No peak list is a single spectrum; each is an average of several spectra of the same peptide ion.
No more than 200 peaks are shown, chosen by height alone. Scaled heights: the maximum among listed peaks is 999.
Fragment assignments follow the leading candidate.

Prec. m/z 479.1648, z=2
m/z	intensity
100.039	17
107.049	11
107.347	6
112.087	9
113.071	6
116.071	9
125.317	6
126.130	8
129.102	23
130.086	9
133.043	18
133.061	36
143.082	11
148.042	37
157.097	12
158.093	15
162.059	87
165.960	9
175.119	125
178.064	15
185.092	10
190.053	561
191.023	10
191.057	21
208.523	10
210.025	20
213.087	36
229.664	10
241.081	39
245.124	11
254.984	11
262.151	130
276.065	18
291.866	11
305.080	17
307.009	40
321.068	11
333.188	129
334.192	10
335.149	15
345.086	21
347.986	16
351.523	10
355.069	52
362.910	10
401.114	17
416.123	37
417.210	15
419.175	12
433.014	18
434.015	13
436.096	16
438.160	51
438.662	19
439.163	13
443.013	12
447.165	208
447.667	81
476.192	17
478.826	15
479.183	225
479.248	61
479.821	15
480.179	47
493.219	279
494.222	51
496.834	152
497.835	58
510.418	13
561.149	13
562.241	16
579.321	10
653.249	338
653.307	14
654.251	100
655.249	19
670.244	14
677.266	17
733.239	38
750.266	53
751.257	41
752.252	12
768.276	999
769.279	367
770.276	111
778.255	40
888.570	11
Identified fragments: y1 at 175.119 | y2 at 262.151 | y3 at 333.188 | y4 at 493.219 | y5 at 653.249 | y6 at 768.276 | b1 at 190.053 | b2 at 305.080 | y1-17 at 158.093 | y2-17 at 245.124 | y4-17 at 476.192 | y6-18 at 750.266 | y6-17 at 751.257 | b2-64 at 241.081 | b3-64 at 401.114 | b4-64 at 561.149 | a1 at 162.059 | prec-64(2+) at 447.165 | internal-DC(+57.02) at 276.065 | internal-C(+57.02)C(+57.02) at 321.068 | internal-DC(+57.02)C(+57.02) at 436.096 | imm. R-17 at 112.087 | imm. C(cam) at 133.043 | b1 iso1 at 191.057 | y3 iso1 at 334.192 | prec-64(2+) iso1 at 447.667 | y4 iso1 at 494.222 | y5 iso1 at 654.251 | y5 iso2 at 655.249 | y6-17 iso1 at 752.252 | y6 iso1 at 769.279 | y6 iso2 at 770.276
Call: (+42.01)-M(+15.99)DC(+57.02)C(+57.02)ASR - almost certain, 99%

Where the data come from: Sample from Homo sapiens. Ion dissociation was performed by HCD.